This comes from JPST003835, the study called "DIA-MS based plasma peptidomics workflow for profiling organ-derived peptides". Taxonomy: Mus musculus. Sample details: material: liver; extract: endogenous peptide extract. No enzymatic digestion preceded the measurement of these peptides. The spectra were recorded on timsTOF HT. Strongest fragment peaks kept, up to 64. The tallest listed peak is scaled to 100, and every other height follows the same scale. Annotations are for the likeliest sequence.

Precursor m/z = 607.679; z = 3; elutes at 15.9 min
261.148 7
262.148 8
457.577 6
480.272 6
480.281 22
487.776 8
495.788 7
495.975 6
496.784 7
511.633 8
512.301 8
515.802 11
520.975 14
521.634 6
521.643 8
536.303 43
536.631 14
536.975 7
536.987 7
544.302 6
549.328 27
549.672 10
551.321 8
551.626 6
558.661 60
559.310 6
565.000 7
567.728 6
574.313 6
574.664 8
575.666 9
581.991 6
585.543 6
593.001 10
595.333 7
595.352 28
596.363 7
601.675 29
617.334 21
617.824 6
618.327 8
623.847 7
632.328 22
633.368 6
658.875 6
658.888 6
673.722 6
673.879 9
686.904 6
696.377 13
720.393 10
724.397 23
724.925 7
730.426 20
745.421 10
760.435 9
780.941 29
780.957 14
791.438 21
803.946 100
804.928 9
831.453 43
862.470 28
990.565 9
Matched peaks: {"261.15": "y2", "633.37": "y5", "720.39": "y6", "791.44": "y7", "862.47": "y8", "990.57": "y9", "495.79": "y9++", "595.35": "y11++", "696.38": "y13++", "760.44": "y14++", "803.95": "y15++", "536.30": "y15+++", "632.33": "b6", "831.45": "b8", "480.28": "b9++", "515.80": "b10++", "551.32": "b11++", "658.88": "b13++", "724.40": "b14++", "780.94": "b15++", "601.68": "parent-H2O+++"}
Proposed peptide: TLSKSDAKKAASKMLLE 99%
Chemical formula: C78H141N21O26S
Bond coverage: 12 of 16
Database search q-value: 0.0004
Protein: Chitinase domain-containing protein 1 (Chid1, Q922Q9)
Residues: 20-36
Neutral mass: 1820.015 Da
Order not fixed by the main ion series: T1-L2, S5-D6, A7-K8, L16-E17